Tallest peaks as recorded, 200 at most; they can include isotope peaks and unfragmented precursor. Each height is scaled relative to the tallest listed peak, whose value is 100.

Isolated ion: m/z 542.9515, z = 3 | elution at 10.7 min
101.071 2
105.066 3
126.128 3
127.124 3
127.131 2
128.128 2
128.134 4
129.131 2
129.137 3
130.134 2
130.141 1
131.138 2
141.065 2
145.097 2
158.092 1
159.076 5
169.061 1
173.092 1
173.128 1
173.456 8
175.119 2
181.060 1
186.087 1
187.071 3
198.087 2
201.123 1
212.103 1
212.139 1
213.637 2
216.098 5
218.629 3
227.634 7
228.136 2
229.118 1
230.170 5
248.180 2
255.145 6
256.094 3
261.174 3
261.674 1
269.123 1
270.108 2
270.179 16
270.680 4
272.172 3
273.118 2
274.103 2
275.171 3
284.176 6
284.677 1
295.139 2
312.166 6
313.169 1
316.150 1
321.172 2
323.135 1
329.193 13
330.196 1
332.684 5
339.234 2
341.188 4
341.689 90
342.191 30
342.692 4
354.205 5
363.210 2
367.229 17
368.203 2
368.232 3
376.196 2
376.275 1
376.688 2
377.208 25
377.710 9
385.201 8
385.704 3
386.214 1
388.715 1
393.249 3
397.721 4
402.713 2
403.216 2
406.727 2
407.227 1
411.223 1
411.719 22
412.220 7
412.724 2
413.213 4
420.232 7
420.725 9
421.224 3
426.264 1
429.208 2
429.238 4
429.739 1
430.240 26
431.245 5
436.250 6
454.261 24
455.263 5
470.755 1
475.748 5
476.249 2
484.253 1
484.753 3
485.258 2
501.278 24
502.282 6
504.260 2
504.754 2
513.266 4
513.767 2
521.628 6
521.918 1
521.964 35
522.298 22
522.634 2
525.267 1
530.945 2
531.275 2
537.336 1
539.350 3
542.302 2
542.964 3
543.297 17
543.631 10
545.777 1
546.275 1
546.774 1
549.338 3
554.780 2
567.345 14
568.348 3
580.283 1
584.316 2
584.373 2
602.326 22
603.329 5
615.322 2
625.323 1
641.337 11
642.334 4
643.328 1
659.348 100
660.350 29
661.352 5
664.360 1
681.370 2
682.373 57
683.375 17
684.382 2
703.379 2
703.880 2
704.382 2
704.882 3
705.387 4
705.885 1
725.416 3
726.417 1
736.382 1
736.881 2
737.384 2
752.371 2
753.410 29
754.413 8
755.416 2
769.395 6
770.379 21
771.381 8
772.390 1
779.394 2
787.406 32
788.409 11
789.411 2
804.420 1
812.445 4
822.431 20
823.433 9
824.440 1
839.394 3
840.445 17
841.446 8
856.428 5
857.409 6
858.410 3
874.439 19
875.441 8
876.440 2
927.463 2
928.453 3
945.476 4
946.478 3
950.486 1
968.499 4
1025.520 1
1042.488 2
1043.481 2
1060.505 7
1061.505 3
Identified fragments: 101.071 -> immonium Q; 126.128 -> reporter ion; 127.124 -> reporter ion; 127.131 -> reporter ion; 128.128 -> reporter ion; 128.134 -> reporter ion; 129.131 -> reporter ion; 129.137 -> reporter ion; 130.134 -> reporter ion; 130.141 -> reporter ion; 131.138 -> reporter ion; 141.065 -> AS-H2O internal; 145.097 -> TA-CO internal; 158.092 -> y1-NH3; 159.076 -> AS internal; 173.092 -> TA internal; 173.128 -> SL-CO internal; 175.119 -> y1; 186.087 -> QG internal; 187.071 -> DA internal; 198.087 -> SQ-H2O internal; 201.123 -> SL internal; 216.098 -> SQ internal; 218.629 -> b2-H2O 2+; 227.634 -> b2 2+; 228.136 -> b2 2+ isotope; 229.118 -> LD internal; 230.170 -> tag ion; 255.145 -> y2-NH3; 256.094 -> DAS-H2O internal; 272.172 -> y2; 273.118 -> SQG internal; 274.103 -> DAS internal; 275.171 -> b3-H2O 2+; 284.176 -> b3 2+; 284.677 -> b3 2+ isotope; 312.166 -> y3-NH3; 313.169 -> y3-NH3 isotope; 316.150 -> SLD internal; 321.172 -> y7-H2O 2+; 329.193 -> y3; 330.196 -> y3 isotope; 332.684 -> b4-H2O 2+; 339.234 -> a1; 341.689 -> b4 2+; 342.191 -> b4 2+ isotope; 342.692 -> b4 2+ 2nd isotope; 367.229 -> b1; 368.203 -> b5-H2O 2+; 368.232 -> b1 isotope; 377.208 -> b5 2+; 377.710 -> b5 2+ isotope; 385.201 -> y8-H2O 2+; 385.704 -> y8-H2O 2+ isotope; 411.719 -> b6-H2O 2+; 412.220 -> b6-H2O 2+ isotope; 412.724 -> b6-H2O 2+ 2nd isotope; 413.213 -> y4-NH3; 420.725 -> b6 2+; 421.224 -> b6 2+ isotope; 426.264 -> a2; 429.208 -> y9-NH3 2+; 430.240 -> y4; 431.245 -> y4 isotope; 436.250 -> b2-H2O; 454.261 -> b2; 455.263 -> b2 isotope; 475.748 -> b7-H2O 2+; 476.249 -> b7-H2O 2+ isotope; 484.253 -> y5-NH3; 484.753 -> b7 2+; 485.258 -> b7 2+ isotope; 501.278 -> y5; 502.282 -> y5 isotope; 504.260 -> b8-H2O 2+; 504.754 -> b8-NH3 2+; 513.266 -> b8 2+; 513.767 -> b8 2+ isotope; 539.350 -> a3; 549.338 -> b3-H2O; 554.780 -> b9-H2O 2+; 567.345 -> b3; 568.348 -> b3 isotope; 584.316 -> y6-H2O; 602.326 -> y6; 603.329 -> y6 isotope; 641.337 -> y7-H2O; 659.348 -> y7; 660.350 -> y7 isotope; 661.352 -> y7 2nd isotope; 664.360 -> b4-H2O; 682.373 -> b4; 683.375 -> b4 isotope; 684.382 -> b4 2nd isotope; 725.416 -> a5; 726.417 -> a5 isotope; 753.410 -> b5; 754.413 -> b5 isotope; 755.416 -> b5 2nd isotope; 769.395 -> y8-H2O; 770.379 -> y8-NH3; 771.381 -> y8-NH3 isotope; 772.390 -> y8-NH3 2nd isotope; 787.406 -> y8; 788.409 -> y8 isotope; 789.411 -> y8 2nd isotope; 812.445 -> a6; 822.431 -> b6-H2O; 823.433 -> b6-H2O isotope; 824.440 -> b6-H2O 2nd isotope; 840.445 -> b6; 841.446 -> b6 isotope; 856.428 -> y9-H2O; 857.409 -> y9-NH3; 858.410 -> y9-NH3 isotope; 874.439 -> y9; 875.441 -> y9 isotope; 876.440 -> y9 2nd isotope; 927.463 -> y10-H2O; 928.453 -> y10-NH3; 945.476 -> y10; 946.478 -> y10 isotope; 950.486 -> b7-H2O; 968.499 -> b7; 1025.520 -> b8; 1042.488 -> y11-H2O; 1060.505 -> y11; 1061.505 -> y11 isotope
Top hit: (+229.16)-HSLDASQGTATGPR
Reliability: 99%
Modified residues: a TMT 6/10/11-plex tag on the N-terminus | Formula: C64[13C]4H112N21[15N]O24 | Mass error: +0.1 ppm | Bond coverage: 13 of 13 | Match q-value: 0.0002 | From protein: Pyruvate dehydrogenase protein X component, mitochondrial (PDHX, O00330) | Taxon: Homo sapiens | Observed mass: 1625.833 Da | Order not fixed by the main ion series: none

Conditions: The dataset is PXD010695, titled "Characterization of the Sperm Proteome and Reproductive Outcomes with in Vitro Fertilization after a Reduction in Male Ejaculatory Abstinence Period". Species sampled: Homo sapiens. Conditions of this sample: material: sperm from semen; clinical group: normal. Enzymatic digestion was performed using trypsin. Fragmentation: HCD; instrument: Orbitrap Fusion.